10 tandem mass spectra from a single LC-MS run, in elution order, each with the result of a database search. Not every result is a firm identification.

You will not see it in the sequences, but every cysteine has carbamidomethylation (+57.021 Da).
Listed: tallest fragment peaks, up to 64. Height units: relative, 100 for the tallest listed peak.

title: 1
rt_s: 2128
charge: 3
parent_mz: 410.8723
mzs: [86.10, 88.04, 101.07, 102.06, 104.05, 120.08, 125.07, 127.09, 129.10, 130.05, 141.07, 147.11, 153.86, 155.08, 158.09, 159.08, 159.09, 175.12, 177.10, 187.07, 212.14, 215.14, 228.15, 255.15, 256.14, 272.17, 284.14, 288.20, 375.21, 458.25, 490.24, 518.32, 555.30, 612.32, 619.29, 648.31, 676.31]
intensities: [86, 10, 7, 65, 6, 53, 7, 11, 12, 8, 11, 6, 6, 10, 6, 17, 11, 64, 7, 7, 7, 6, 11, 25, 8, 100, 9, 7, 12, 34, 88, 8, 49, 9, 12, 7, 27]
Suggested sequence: RAFDEGPWPR, 99%
Precursor error: +0.7 ppm | Neutral mass: 1229.595 Da
What each peak is: {"y1": 175.12, "y2": 272.17, "y3": 458.25, "y4": 555.30, "y5": 612.32, "b2": 228.15, "b3": 375.21, "b4": 490.24, "b5": 619.29, "b6": 676.31, "y1-NH3": 158.09, "y2-NH3": 255.15, "a6": 648.31, "int GP-CO": 127.09, "int GP": 155.08, "int EG-CO": 159.08, "int EG": 187.07, "int PW-CO": 256.14, "int PW": 284.14, "Imm-D": 88.04, "Imm-E": 102.06, "Imm-F": 120.08, "Imm-W": 159.09}

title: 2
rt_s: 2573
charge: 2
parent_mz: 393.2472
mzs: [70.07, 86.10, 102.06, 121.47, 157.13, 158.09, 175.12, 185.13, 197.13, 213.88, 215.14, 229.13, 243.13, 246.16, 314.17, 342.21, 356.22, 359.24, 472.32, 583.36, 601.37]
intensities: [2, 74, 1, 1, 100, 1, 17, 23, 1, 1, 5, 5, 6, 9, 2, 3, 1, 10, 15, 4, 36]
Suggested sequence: AIELLAR, 45%; or AIEILAR, 45%
The sequence fits with Ile and with Leu.
Neutral mass: 784.480 Da
What each peak is for the leading candidate: {"y1": 175.12, "y2": 246.16, "y3": 359.24, "y4": 472.32, "y5": 601.37, "b2": 185.13, "b3": 314.17, "y1-NH3": 158.09, "y2-NH3": 229.13, "y3-NH3": 342.21, "y5-H2O": 583.36, "a2": 157.13, "int IE-CO": 215.14, "int IE": 243.13, "int IEL": 356.22, "Imm-L/I": 86.10, "Imm-E": 102.06}

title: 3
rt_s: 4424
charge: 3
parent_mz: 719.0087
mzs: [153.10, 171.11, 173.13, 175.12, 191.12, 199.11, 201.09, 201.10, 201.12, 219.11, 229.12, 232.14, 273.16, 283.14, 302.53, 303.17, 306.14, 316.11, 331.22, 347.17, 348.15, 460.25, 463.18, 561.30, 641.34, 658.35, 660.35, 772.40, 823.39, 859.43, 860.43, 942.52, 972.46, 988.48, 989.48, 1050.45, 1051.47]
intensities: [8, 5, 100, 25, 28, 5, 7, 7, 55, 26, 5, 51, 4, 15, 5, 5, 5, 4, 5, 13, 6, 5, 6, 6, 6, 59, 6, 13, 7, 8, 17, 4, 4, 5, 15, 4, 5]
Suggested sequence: not identified
Neutral mass: 2154.004 Da
Part of the spectrum fits: FAEDVAEFGTVESNPTIDGR, 3+, precursor 718.67. Ions: y1 175.12, b2 219.11, y2 232.14, y3 347.17, b3 348.15, y4 460.25, b4 463.18, y5 561.30, y6 658.35, y7 772.40, y8 859.43

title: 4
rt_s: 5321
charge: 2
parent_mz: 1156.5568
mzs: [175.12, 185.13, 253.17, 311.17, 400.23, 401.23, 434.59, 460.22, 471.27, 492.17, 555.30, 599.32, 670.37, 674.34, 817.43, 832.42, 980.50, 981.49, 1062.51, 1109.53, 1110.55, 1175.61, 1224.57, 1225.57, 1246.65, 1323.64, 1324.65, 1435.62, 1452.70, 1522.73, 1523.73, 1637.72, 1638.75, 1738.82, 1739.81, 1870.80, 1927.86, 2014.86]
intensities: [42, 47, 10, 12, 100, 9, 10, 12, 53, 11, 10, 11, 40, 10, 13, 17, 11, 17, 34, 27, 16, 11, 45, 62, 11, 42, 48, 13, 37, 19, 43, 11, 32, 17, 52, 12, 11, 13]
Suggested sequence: ALLSGMTDAQVDEYFAQAPQR via the M+1 peak, 90%
Neutral mass: 2311.099 Da (M+1 peak)
What each peak is: {"y1": 175.12, "y3": 400.23, "y4": 471.27, "y5": 599.32, "y6": 670.37, "y7": 817.43, "y8": 980.50, "y10": 1224.57, "y11": 1323.64, "y13": 1522.73, "y15": 1738.82, "b2": 185.13, "b6-H2O": 555.30, "y8 isotope": 981.49, "y10 isotope": 1225.57, "y11 isotope": 1324.65, "y13 isotope": 1523.73, "y15 isotope": 1739.81}

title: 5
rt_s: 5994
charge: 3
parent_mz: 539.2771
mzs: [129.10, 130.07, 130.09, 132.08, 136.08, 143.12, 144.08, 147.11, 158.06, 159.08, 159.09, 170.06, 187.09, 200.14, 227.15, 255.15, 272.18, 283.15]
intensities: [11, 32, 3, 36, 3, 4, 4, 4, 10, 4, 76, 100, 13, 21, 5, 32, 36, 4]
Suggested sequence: WEFRM(ox)GLVTAHPR, 35%
Neutral mass: 1614.809 Da
What each peak is: {"y2": 272.18, "y2-NH3": 255.15, "Imm-W": 159.09}

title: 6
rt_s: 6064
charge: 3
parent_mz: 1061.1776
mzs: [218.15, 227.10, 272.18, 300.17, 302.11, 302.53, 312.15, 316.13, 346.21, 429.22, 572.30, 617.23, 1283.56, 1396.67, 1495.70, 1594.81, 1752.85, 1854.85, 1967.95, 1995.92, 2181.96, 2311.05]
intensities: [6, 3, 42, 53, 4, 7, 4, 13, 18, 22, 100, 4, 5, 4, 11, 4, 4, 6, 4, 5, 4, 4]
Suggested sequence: IWEWDQSAVVIGSFQSYRNEVDPEGAAK, 70%; or IWEWNESAVVIGSFQSYRNEVDPEGAAK, 20%
Another sequence also explains some of the peaks.
Neutral mass: 3180.511 Da
What each peak is for the leading candidate: {"y2": 218.15, "y4": 346.21, "y6": 572.30, "y17": 1854.85, "y18": 1967.95, "b2": 300.17, "b3": 429.22, "a2": 272.18, "int PE": 227.10, "int VDP": 312.15, "int WE": 316.13}

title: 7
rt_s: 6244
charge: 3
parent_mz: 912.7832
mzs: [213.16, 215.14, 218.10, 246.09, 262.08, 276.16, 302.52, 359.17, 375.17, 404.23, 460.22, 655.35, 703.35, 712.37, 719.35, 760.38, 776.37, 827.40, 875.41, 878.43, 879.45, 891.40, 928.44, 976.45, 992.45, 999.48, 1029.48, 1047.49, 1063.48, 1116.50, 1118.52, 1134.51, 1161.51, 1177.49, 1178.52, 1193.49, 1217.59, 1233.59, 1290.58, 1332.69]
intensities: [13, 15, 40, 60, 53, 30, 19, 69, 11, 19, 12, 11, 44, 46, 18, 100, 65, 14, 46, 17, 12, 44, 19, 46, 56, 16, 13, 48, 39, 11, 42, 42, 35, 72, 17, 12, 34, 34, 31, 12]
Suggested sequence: no peptide assigned
Neutral mass: 2735.328 Da
Part of the spectrum fits: NMITGAAQM(ox)DGAILVVAATDGPM(ox)AQTR, 3+, precursor 912.45. Ions: b2 246.09, y2 276.16, b3 359.17, y3 404.23, b4 460.22, y6 719.35, y7 776.37, y8 891.40, y10 1063.48, y11 1134.51, b12 1177.49, y12 1233.59, b13 1290.58

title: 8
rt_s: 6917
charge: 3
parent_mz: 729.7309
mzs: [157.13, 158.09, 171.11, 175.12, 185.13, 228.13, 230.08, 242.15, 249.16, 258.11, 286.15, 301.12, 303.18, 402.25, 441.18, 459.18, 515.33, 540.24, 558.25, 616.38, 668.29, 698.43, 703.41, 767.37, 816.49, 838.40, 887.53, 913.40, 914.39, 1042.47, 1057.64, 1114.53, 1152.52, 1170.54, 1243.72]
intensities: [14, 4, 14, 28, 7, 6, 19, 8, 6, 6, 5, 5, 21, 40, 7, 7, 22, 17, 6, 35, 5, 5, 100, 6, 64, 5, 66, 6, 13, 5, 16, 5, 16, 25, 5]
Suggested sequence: VAAVSFTGGPTTGDAIARLVGAR, 85%
Precursor error: -4.5 ppm | Neutral mass: 2186.171 Da
What each peak is: {"y1": 175.12, "y3": 303.18, "y4": 402.25, "y5": 515.33, "b2": 171.11, "b3": 242.15, "y1-NH3": 158.09, "y3-NH3": 286.15, "int VGA": 228.13}

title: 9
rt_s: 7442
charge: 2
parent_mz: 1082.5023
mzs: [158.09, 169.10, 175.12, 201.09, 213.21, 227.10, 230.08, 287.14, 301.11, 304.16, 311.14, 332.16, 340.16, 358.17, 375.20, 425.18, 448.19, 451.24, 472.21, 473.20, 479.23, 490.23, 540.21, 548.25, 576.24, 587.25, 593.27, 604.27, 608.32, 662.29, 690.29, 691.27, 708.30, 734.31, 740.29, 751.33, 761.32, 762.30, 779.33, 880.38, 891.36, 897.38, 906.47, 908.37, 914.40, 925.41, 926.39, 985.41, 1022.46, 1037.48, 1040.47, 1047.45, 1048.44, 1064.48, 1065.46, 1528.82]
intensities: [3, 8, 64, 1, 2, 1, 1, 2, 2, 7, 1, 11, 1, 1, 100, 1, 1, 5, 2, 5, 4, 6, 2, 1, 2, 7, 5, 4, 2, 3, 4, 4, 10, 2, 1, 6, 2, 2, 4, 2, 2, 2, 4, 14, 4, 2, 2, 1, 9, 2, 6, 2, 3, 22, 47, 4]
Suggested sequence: no peptide assigned
Neutral mass: 2162.990 Da

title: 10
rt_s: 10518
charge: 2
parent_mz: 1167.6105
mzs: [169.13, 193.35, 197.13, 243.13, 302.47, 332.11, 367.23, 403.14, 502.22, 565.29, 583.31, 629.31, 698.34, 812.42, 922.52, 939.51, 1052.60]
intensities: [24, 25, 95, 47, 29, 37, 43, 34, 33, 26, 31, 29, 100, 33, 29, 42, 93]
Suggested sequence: no peptide assigned
Neutral mass: 2333.206 Da

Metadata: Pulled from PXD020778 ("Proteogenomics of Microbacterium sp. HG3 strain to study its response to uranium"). In terms of species, the sample is from Microbacterium sp. Conditions of this sample: strain: HG3. Protein cleavage by trypsin. Acquired on Q Exactive HF.